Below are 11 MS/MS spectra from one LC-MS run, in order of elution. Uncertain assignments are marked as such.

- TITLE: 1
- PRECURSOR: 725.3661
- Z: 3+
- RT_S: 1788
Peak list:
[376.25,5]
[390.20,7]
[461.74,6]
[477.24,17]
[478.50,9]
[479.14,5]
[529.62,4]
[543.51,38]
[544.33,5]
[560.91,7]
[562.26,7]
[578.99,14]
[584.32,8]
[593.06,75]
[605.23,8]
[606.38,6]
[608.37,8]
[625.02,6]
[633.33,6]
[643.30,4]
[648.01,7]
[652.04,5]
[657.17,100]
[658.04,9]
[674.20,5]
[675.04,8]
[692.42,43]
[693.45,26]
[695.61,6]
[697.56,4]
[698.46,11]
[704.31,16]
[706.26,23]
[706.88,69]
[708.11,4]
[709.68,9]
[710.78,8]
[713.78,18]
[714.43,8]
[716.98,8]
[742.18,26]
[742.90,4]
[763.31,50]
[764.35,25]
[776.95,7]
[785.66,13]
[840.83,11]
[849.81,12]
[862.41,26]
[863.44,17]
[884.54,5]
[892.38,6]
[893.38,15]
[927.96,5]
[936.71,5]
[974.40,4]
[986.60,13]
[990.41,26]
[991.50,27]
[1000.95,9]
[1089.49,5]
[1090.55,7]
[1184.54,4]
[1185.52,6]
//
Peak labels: 390.20 [y3 +SQR] | 477.24 [y4 +S] | 605.23 [y5 +Q] | 692.42 [y6 +S] | 763.31 [y7 +A] | 862.41 [y8 +V] | 990.41 [y9 +Q] | 1089.49 [y10 +V] | 608.37 [b3 +(tmt)-QHL] | 543.51 [b7++] | 1184.54 [b8 +V] | 593.06 [b8++] | 657.17 [b9++ +Q] | 706.26 [b10++ +V] | 742.18 [b11++ +A] | 785.66 [b12++ +S] | 849.81 [b13++ +Q] | 893.38 [b14++ +S] | 1000.95 [b16++ +SQ] | 991.50 [b16-H2O++] | 693.45 [y6 isotope] | 764.35 [y7 isotope] | 863.44 [y8 isotope]
Putative peptide: (tmt)-QHLSNM(ox)EVQVASQSSQR
P(correct): 0.99
Theoretical neutral mass: 2173.0749 Da

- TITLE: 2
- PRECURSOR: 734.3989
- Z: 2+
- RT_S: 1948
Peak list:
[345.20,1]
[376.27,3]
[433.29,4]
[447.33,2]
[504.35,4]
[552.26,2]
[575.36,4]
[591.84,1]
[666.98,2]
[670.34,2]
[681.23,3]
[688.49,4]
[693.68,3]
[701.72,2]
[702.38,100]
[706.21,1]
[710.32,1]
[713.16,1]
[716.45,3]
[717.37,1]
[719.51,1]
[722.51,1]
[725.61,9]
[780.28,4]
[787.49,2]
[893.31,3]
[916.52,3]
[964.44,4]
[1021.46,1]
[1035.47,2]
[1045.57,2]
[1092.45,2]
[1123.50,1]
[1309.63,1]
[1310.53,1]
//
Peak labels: 376.27 [y1 +K(tmt)] | 447.33 [y2 +A] | 1021.46 [b7] | 725.61 [precursor-H2O++]
Putative peptide: (tmt)-DM(ox)NQSSLAK(tmt)
P(correct): 0.90
Theoretical neutral mass: 1466.7805 Da

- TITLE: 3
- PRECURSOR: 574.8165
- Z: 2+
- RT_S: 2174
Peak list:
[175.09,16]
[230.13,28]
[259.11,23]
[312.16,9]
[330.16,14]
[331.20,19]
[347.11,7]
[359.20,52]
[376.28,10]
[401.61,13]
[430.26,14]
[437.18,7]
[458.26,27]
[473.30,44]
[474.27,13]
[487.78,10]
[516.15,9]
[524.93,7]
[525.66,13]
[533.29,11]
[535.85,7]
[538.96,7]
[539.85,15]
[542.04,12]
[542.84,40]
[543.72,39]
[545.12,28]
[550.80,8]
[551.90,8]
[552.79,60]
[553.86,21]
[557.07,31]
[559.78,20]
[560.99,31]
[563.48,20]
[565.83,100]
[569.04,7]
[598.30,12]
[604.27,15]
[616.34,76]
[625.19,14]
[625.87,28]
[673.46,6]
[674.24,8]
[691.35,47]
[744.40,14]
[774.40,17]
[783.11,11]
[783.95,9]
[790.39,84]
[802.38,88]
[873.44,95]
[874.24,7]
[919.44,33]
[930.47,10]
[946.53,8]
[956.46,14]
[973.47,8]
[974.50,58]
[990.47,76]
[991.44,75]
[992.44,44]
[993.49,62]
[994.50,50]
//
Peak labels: 175.09 [y1 +R] | 347.11 [y3 +AT] | 533.29 [y4 +W] | 604.27 [y5 +A] | 691.35 [y6 +S] | 790.39 [y7 +V] | 359.20 [b1 +(tmt)-E] | 458.26 [b2 +V] | 616.34 [b4 +SA] | 802.38 [b5 +W] | 873.44 [b6 +A] | 974.50 [b7 +T] | 259.11 [y2-NH3] | 330.16 [y3-NH3] | 673.46 [y6-H2O] | 674.24 [y6-NH3] | 598.30 [b4-H2O] | 956.46 [b7-H2O] | 331.20 [a1] | 430.26 [a2] | 774.40 [a5] | 946.53 [a7] | 565.83 [precursor-H2O++]
Putative peptide: (tmt)-EVSAWATR
P(correct): 0.99
Theoretical neutral mass: 1147.6189 Da

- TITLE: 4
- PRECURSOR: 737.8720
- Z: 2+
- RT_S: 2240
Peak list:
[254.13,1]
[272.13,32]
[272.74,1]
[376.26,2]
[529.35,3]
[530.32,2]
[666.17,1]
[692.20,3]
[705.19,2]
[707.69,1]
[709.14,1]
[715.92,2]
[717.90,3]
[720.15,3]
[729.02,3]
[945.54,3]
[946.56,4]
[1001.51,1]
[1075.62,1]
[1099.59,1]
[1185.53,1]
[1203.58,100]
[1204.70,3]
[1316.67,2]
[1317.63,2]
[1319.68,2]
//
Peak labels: 272.13 [y2 +PR] | 1001.51 [b7] | 1203.58 [b9 +SD] | 1185.53 [b9-H2O] | 729.02 [precursor-H2O++] | 1204.70 [b9 isotope]
Putative peptide: (tmt)-YSGSTYLSDPR
P(correct): 0.60

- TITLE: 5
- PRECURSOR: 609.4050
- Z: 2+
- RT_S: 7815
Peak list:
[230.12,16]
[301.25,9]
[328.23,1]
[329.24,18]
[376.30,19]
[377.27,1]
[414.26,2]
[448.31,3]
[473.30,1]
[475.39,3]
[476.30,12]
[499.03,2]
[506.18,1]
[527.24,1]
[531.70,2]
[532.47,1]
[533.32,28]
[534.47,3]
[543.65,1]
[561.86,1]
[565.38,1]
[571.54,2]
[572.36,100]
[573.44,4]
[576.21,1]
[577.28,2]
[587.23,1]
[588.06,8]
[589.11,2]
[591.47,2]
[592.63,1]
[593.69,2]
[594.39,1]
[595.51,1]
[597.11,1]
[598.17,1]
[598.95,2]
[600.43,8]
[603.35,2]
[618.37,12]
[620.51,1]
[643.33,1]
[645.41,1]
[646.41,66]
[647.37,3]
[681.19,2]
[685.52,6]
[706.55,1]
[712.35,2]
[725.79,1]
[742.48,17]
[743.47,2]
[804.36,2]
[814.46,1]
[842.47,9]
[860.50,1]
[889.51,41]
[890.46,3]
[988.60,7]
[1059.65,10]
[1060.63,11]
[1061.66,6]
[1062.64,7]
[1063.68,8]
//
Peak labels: 376.30 [y1 +K(tmt)] | 475.39 [y2 +V] | 572.36 [y3 +P] | 685.52 [y4 +I] | 742.48 [y5 +G] | 889.51 [y6 +F] | 329.24 [b1 +(tmt)-V] | 476.30 [b2 +F] | 533.32 [b3 +G] | 646.41 [b4 +I] | 743.47 [b5 +P] | 842.47 [b6 +V] | 301.25 [a1] | 448.31 [a2] | 618.37 [a4] | 600.43 [precursor-H2O++] | 377.27 [y1 isotope] | 534.47 [b3 isotope] | 573.44 [y3 isotope] | 647.37 [b4 isotope] | 890.46 [y6 isotope]
Putative peptide: (tmt)-VFGIPVK(tmt)
P(correct): 0.99
Theoretical neutral mass: 1216.7949 Da

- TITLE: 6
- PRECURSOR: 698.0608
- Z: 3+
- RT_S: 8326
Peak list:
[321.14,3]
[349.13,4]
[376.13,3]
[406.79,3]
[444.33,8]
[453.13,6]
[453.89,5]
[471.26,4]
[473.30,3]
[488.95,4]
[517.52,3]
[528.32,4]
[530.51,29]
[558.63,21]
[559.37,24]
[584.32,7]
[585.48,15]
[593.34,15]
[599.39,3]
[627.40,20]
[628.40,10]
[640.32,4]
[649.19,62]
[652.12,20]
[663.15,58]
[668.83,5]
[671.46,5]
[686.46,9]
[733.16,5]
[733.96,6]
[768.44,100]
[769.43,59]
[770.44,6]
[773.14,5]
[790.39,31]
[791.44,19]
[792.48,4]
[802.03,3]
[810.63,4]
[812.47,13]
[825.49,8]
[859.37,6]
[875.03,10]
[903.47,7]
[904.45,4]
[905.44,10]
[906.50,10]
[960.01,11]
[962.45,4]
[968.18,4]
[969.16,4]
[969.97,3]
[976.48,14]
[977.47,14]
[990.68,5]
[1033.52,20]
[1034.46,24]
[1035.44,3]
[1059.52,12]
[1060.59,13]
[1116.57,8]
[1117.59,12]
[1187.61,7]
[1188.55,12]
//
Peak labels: 444.33 [y4] | 671.46 [y6 +LN] | 768.44 [y7 +P] | 905.44 [y8 +H] | 962.45 [y9 +G] | 1059.52 [y10 +P] | 530.51 [y10++] | 1116.57 [y11 +G] | 558.63 [y11++] | 652.12 [y12++ +W] | 471.26 [b3 +(tmt)-AGI] | 528.32 [b4 +G] | 627.40 [b5 +V] | 790.39 [b6 +Y] | 976.48 [b7 +W] | 1033.52 [b8 +G] | 1187.61 [b10 +PG] | 663.15 [b11++ +H] | 960.01 [b17++] | 585.48 [b10-H2O++] | 599.39 [a5] | 628.40 [b5 isotope] | 769.43 [y7 isotope] | 791.44 [b6 isotope]
Putative peptide: (tmt)-AGIGVYWGPGHPLNVGIR
P(correct): 0.99
Theoretical neutral mass: 2091.1581 Da

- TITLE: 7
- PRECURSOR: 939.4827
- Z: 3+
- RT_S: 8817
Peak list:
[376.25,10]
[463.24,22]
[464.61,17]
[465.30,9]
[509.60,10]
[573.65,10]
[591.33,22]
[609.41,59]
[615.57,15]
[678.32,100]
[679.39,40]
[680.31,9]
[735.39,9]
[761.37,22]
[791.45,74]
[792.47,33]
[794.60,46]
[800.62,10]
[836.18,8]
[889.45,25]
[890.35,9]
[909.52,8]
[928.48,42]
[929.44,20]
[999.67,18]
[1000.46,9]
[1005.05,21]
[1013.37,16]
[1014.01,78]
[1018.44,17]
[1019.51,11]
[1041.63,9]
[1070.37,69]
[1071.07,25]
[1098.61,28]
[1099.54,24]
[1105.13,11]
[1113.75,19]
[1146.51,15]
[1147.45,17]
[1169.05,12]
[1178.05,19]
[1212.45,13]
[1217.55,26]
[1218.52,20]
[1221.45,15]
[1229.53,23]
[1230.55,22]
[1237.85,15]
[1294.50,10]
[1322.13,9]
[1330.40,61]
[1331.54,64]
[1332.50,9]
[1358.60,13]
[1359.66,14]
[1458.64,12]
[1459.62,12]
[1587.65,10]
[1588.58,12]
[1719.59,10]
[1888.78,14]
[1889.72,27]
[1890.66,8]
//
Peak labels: 376.25 [y1 +K(tmt)] | 463.24 [y2 +S] | 591.33 [y3 +Q] | 678.32 [y4 +S] | 791.45 [y5 +L] | 928.48 [y6 +H] | 1041.63 [y7 +L] | 1098.61 [y8 +G] | 1229.53 [y9 +M] | 615.57 [y9++] | 1358.60 [y10 +E] | 800.62 [y12++ +LQ] | 836.18 [y13++ +A] | 1237.85 [y19++] | 761.37 [b4] | 889.45 [b5 +Q] | 1018.44 [b6 +E] | 1146.51 [b7 +Q] | 1217.55 [b8 +A] | 609.41 [b8++] | 1458.64 [b10 +LQ] | 1587.65 [b11 +E] | 794.60 [b11++] | 1888.78 [b14 +MGL] | 1013.37 [b15++ +H] | 1070.37 [b16++ +L] | 1113.75 [b17++ +S] | 1178.05 [b18++ +Q] | 1221.45 [b19++ +S] | 1169.05 [b18-NH3++ or b18-H2O++] | 679.39 [y4 isotope] | 792.47 [y5 isotope] | 890.35 [b5 isotope] | 929.44 [y6 isotope] | 1019.51 [b6 isotope] | 1099.54 [y8 isotope] | 1218.52 [b8 isotope] | 1230.55 [y9 isotope] | 1459.62 [b10 isotope]
Putative peptide: (tmt)-IC(cam)EEQEQALQEMGLHLSQSK(tmt)
P(correct): 0.99
Theoretical neutral mass: 2815.4250 Da

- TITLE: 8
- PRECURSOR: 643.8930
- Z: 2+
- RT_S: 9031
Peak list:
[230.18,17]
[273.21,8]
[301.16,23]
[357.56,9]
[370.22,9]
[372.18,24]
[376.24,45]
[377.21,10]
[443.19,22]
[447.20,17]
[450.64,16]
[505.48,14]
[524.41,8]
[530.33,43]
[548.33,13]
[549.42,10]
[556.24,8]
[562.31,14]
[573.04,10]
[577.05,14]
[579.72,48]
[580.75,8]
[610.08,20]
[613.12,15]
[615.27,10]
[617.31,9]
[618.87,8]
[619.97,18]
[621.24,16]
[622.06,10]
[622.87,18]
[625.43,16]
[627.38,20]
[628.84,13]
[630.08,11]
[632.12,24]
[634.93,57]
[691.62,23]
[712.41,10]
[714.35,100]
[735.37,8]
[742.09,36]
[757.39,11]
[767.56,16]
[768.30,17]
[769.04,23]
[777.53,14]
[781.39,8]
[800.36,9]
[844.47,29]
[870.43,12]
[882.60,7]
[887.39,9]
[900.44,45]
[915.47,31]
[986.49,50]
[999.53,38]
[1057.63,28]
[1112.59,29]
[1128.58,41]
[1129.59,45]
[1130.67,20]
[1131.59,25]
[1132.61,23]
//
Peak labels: 757.39 [y6] | 844.47 [y7 +S] | 915.47 [y8 +A] | 986.49 [y9 +A] | 301.16 [b1 +(tmt)-A] | 372.18 [b2 +A] | 443.19 [b3 +A] | 530.33 [b4 +S] | 714.35 [b6 +LA] | 900.44 [b7 +W] | 999.53 [b8 +V] | 1112.59 [b9 +L] | 370.22 [y3-NH3] | 556.24 [y4-NH3] | 882.60 [b7-H2O] | 273.21 [a1] | 634.93 [precursor-H2O++]
Putative peptide: (tmt)-AAASLAWVLR
P(correct): 0.99
Theoretical neutral mass: 1285.7709 Da

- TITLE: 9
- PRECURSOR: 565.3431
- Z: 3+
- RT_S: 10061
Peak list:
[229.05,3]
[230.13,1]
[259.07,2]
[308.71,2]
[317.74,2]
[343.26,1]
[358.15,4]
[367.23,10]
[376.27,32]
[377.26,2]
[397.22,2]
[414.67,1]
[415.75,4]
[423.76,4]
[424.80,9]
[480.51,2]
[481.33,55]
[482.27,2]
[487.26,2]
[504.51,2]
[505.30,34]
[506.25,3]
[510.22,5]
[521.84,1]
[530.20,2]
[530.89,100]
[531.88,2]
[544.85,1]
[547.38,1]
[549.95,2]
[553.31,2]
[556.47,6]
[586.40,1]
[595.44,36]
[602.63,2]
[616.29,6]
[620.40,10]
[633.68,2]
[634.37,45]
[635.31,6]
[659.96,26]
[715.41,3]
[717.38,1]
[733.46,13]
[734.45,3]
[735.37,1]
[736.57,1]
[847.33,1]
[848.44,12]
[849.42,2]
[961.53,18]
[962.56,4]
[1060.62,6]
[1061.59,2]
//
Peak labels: 376.27 [y1 +K(tmt)] | 505.30 [y2 +E] | 634.37 [y3 +E] | 317.74 [y3++] | 733.46 [y4 +V] | 367.23 [y4++] | 423.76 [y5++ +L] | 480.51 [y6++ +L] | 343.26 [b1 +(tmt)-I] | 848.44 [b6] | 424.80 [b6++] | 961.53 [b7 +L] | 481.33 [b7++] | 1060.62 [b8 +V] | 530.89 [b8++] | 595.44 [b9++ +E] | 659.96 [b10++ +E] | 487.26 [y2-H2O] | 616.29 [y3-H2O] | 715.41 [y4-H2O] | 620.40 [a4] | 377.26 [y1 isotope] | 506.25 [y2 isotope] | 635.31 [y3 isotope] | 734.45 [y4 isotope] | 849.42 [b6 isotope] | 962.56 [b7 isotope] | 1061.59 [b8 isotope]
Putative peptide: (tmt)-IFTGSLLVEEK(tmt)
P(correct): 0.99
Theoretical neutral mass: 1693.0068 Da

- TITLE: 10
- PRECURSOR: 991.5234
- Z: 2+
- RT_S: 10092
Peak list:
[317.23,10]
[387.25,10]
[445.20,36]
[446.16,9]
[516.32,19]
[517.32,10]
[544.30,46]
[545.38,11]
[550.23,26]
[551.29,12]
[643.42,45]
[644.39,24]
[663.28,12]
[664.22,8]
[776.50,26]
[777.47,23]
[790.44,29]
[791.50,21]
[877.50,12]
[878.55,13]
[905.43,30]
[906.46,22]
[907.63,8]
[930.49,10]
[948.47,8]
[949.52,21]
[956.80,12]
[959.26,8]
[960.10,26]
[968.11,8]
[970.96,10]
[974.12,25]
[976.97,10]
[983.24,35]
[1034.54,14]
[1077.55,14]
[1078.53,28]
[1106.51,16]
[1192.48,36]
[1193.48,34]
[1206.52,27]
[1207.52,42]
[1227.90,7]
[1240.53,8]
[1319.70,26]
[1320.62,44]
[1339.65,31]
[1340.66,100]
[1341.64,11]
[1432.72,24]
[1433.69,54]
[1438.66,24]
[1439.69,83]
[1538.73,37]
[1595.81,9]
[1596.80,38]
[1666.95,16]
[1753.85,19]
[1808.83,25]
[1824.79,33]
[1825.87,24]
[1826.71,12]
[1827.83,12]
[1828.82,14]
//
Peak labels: 387.25 [y3 +PDR] | 550.23 [y4 +Y] | 663.28 [y5 +I] | 776.50 [y6 +L] | 905.43 [y7 +E] | 1034.54 [y8 +E] | 1192.48 [y10 +SA] | 1339.65 [y11 +F] | 1438.66 [y12 +V] | 317.23 [b1 +(tmt)-S] | 445.20 [b2 +Q] | 544.30 [b3 +V] | 643.42 [b4 +V] | 790.44 [b5 +F] | 877.50 [b6 +S] | 948.47 [b7 +A] | 1077.55 [b8 +E] | 1206.52 [b9 +E] | 1319.70 [b10 +L] | 1432.72 [b11 +I] | 1595.81 [b12 +Y] | 930.49 [b7-H2O] | 516.32 [a3] | 446.16 [b2 isotope] | 545.38 [b3 isotope] | 551.29 [y4 isotope] | 644.39 [b4 isotope] | 906.46 [y7 isotope] | 1193.48 [y10 isotope]
Putative peptide: (tmt)-SQVVFSAEELIYPDR
P(correct): 0.99
Theoretical neutral mass: 1981.0359 Da

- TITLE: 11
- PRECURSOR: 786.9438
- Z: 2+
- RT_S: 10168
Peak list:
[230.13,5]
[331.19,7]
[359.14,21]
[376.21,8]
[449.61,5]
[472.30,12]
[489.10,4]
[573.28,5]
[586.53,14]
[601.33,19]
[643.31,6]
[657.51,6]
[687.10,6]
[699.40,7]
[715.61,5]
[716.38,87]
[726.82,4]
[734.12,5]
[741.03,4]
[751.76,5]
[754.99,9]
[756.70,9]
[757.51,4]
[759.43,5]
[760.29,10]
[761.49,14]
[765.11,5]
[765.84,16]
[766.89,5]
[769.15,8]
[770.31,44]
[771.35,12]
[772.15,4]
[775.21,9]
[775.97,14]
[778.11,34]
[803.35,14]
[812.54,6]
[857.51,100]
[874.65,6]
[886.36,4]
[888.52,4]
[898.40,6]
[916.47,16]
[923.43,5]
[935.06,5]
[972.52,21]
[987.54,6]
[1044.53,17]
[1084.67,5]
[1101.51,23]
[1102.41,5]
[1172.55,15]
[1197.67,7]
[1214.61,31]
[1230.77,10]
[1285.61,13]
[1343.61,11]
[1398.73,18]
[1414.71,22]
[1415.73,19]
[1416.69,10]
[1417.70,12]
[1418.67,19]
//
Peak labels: 657.51 [y5] | 770.31 [y6 +L] | 857.51 [y7 +S] | 972.52 [y8 +D] | 1101.51 [y9 +E] | 1214.61 [y10 +L] | 359.14 [b1 +(tmt)-E] | 472.30 [b2 +L] | 601.33 [b3 +E] | 716.38 [b4 +D] | 803.35 [b5 +S] | 916.47 [b6 +L] | 1044.53 [b7 +Q] | 1172.55 [b8 +Q] | 1285.61 [b9 +L] | 1398.73 [b10 +L] | 1084.67 [y9-NH3] | 1197.67 [y10-NH3] | 898.40 [b6-H2O] | 331.19 [a1] | 573.28 [a3] | 888.52 [a6] | 778.11 [precursor-H2O++] | 771.35 [y6 isotope] | 1102.41 [y9 isotope]
Putative peptide: (tmt)-ELEDSLQQLLR
P(correct): 0.99
Theoretical neutral mass: 1571.8722 Da

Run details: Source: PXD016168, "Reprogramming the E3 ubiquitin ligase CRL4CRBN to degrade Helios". The sample material stems from Homo sapiens. Experimental condition: run type: fraction series; strain: Jurkat; material: cells; health: T-cell acute lymphoblastic leukemia cell line; time: 4 hours; tmt channels: vehicle (DMSO) x3, ALV1 1 µM, ALV2 1 µM; fraction: 6. The peptides result from digestion with trypsin. MS/MS on Orbitrap Fusion Lumos, fragmentation by CID. Fragments were measured at unit resolution, so match them within 0.5 m/z.